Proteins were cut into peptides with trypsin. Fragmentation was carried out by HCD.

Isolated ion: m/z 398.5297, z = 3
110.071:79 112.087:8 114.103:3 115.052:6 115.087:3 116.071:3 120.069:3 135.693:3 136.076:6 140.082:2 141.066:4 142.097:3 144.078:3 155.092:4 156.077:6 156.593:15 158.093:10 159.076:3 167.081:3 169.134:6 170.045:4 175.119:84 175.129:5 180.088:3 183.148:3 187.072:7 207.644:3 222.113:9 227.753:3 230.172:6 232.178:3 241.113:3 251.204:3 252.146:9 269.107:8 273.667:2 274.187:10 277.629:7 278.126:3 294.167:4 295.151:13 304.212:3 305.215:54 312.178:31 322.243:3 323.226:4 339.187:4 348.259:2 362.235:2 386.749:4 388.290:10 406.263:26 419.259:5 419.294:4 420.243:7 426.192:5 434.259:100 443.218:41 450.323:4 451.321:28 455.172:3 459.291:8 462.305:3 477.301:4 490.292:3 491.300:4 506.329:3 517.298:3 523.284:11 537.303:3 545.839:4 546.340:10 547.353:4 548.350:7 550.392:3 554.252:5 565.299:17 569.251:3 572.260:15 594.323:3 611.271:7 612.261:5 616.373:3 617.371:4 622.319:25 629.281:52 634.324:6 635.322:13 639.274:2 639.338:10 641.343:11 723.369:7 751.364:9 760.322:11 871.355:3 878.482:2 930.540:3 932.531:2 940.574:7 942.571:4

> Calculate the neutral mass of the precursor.
1192.567 Da. Working: subtract the proton mass 1.00728 from the m/z, then multiply by 3.

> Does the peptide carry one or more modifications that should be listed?
Yes, record a TMTpro tag on the N-terminus.

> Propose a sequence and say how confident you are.
(tmtpro)-EMGEMHR (near certain, 99%)

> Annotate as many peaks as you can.
175.119 [y1] | 312.178 [y2] | 156.593 [y2²⁺] | 443.218 [y3] | 222.113 [y3²⁺] | 572.260 [y4] | 629.281 [y5] | 760.322 [y6] | 434.259 [b1] | 565.299 [b2] | 622.319 [b3] | 751.364 [b4] | 158.093 [y1-NH3] | 294.167 [y2-H2O] | 295.151 [y2-NH3] | 426.192 [y3-NH3] | 554.252 [y4-H2O] | 277.629 [y4-H2O²⁺] | 611.271 [y5-H2O] | 612.261 [y5-NH3] | 406.263 [a1] | 537.303 [a2] | 594.323 [a3] | 723.369 [a4] | 159.076 [int GE-CO] | 187.072 [int GE] | 241.113 [int MH-CO] | 269.107 [int MH] | 455.172 [int GEMH] | 110.071 [H immonium] | 112.087 [R-NH3 immonium] | 305.215 [whole tag]

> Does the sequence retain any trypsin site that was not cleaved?
No missed sites.